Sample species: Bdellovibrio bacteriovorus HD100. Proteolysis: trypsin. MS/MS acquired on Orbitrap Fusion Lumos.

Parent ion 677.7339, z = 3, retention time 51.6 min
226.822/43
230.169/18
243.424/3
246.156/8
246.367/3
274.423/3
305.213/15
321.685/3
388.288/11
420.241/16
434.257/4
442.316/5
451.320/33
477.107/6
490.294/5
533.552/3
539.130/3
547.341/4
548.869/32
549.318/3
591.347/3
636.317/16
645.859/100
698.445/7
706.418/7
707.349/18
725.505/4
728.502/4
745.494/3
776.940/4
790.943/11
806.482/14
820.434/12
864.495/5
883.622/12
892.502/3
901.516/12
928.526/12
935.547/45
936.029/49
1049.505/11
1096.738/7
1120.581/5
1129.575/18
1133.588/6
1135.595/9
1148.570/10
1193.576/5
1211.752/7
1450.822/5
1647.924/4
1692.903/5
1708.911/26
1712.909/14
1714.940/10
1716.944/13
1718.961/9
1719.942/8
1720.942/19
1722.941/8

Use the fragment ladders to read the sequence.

The precursor has m/z 677.7339 and charge 3+, which gives a neutral mass of 2030.180 Da.

The y series goes from the C-terminus, and its starting value is water plus a proton (19.018):
y1 451.320: +432.302 = K(+304.21)
y2 883.622: +432.302 = K(+304.21)
y4 1096.738: +213.116 = maybe G + R, or N + V; order not shown
y5 1211.752: +115.014 = D
Interval from the last y ion to the full peptide (MH+): 819.44 = residues not identified by this step

b series, reading in from the N-terminus, initial value a proton (1.007):
b1 420.241: +419.234 = D with the terminal +304.21
b3 636.317: +216.076 = maybe C + L/I, or D + T, or E + S; order not shown
b4 707.349: +71.032 = A
b5 820.434: +113.085 = L/I
b7 1049.505: +229.071 = maybe D + N; order not shown
b8 1148.570: +99.065 = V
How far from the last b ion to MH+ minus water? 864.61 = possibly K(+304.21) + K(+304.21)

b 1049.505 plus y 1096.738 differs from the neutral mass plus two protons by 114.05 = N

Combined: (tmtpro)-D{216.076}ALDNVK(tmtpro)K(tmtpro). These steps give only the mass of each gap. Mass does not tell L from I, so L stands for either.

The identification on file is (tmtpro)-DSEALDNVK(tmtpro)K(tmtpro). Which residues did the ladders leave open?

216.076 = SE (calculated 216.075)
Calculated mass 2030.183 Da; observed 2030.180 Da.

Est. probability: 99%
Interpreted peaks:
451.320,y1
548.869,y4^2
707.349,b4
420.241,b1
636.317,b3
305.213,tag ion
806.482,y9^2
883.622,y2
820.434,b5
790.943,b9^2
1049.505,b7
1148.570,b8
1211.752,y5
1096.738,y4
698.445,y7^2
442.316,y2^2
1120.581,a8